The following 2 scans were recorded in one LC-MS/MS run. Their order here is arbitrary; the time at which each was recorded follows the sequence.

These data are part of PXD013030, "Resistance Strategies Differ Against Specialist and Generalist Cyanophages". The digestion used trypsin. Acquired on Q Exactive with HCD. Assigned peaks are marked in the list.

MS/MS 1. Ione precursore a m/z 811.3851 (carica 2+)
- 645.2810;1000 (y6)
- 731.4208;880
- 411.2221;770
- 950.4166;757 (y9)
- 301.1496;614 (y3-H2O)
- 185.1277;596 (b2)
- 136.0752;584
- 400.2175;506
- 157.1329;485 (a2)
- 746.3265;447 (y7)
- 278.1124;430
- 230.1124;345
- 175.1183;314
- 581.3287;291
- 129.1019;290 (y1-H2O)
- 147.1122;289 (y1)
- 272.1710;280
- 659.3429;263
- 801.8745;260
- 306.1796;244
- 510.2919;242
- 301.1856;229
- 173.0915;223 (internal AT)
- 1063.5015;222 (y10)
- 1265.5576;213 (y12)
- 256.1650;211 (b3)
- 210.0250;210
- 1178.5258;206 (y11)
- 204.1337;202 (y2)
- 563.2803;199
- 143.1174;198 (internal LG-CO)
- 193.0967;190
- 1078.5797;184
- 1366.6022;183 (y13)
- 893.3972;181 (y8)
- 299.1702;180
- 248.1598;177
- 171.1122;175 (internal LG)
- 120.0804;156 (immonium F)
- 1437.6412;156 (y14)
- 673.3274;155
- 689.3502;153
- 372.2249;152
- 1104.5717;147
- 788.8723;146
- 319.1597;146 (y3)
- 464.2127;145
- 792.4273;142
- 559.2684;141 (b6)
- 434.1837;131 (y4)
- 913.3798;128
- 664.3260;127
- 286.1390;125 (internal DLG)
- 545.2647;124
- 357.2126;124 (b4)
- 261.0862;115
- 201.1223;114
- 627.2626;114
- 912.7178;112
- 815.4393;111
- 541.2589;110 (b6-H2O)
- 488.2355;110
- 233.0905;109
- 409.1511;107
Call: AIATSDLGFTPNN(deam)DGK - 0.95; else AIATSDLGFTPN(deam)NDGK - 0.05
Retention time: 140.8 min

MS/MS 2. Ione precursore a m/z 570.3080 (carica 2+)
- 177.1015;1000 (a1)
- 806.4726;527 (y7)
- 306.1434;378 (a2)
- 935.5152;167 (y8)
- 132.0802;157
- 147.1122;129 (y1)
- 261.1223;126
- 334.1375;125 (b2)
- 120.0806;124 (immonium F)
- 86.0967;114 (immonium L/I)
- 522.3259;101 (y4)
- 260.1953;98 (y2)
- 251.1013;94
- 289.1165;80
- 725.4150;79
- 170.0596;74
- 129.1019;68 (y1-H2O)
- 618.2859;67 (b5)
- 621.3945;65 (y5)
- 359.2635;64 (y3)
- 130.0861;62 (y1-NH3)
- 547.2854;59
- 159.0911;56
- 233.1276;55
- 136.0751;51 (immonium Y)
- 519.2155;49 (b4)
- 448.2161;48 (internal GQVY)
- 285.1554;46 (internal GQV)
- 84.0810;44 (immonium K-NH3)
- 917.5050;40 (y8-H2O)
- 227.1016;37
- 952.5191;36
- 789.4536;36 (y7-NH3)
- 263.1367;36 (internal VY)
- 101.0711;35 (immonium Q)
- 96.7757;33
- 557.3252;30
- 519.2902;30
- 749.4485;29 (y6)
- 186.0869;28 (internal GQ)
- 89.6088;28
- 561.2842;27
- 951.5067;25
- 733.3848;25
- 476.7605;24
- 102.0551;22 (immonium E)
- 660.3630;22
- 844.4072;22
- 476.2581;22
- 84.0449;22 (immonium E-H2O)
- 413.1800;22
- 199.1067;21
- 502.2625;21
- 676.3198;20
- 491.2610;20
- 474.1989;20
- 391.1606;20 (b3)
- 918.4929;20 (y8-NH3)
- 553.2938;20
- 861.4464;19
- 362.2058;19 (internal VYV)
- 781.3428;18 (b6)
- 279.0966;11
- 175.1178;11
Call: (cam)-FEGQVYVLK - 0.85
Retention time: 142.4 min